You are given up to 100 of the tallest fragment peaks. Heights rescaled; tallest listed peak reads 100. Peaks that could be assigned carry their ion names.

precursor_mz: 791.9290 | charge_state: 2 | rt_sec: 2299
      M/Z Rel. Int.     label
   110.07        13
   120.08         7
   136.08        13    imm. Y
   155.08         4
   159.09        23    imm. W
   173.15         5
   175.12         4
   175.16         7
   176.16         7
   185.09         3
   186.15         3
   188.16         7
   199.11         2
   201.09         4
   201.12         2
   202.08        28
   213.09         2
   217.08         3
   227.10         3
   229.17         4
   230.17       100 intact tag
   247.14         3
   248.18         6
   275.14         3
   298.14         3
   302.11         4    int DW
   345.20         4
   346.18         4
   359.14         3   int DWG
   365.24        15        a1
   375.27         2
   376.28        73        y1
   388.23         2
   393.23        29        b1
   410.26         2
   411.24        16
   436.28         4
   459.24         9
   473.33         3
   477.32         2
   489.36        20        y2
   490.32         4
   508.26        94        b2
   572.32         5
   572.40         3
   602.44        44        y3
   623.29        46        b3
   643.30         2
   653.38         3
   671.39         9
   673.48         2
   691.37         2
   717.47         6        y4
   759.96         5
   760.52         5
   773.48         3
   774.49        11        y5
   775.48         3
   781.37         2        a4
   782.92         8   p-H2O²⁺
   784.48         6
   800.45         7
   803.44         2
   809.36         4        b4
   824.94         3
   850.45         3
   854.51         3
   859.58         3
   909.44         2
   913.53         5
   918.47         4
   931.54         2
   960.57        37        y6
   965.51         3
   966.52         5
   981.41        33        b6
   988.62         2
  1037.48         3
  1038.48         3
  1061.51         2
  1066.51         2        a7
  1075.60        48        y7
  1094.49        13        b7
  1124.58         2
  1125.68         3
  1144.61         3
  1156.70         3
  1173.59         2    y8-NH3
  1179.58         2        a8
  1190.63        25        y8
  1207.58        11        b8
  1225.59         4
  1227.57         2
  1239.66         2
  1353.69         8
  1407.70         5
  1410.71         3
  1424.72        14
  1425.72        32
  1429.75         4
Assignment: (+229.16)-YN(+0.98)DWGDLIK(+229.16)
Certainty: near certain
Mods: a TMT 6/10/11-plex tag on the N-terminus, deamidation on N2 and a TMT 6/10/11-plex tag on K9 | Chemical formula: C68[13C]8H113N13[15N]2O21 | Theoretical neutral mass: 1581.8445 Da | Precursor mass error: -0.6 ppm | Bond coverage: 8 of 8 | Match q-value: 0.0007 | Precursor neutral mass: 1581.843 Da | Stretches of unproven order: none

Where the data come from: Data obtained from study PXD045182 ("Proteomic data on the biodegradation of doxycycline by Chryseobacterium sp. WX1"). Organism of origin: Chryseobacterium sp. P567. Experimental condition: strain: WX1; material: cells; time: 24 h; medium: doxycycline degradation medium. For digestion, trypsin was used. MS/MS on Orbitrap Exploris 480, fragmentation by HCD.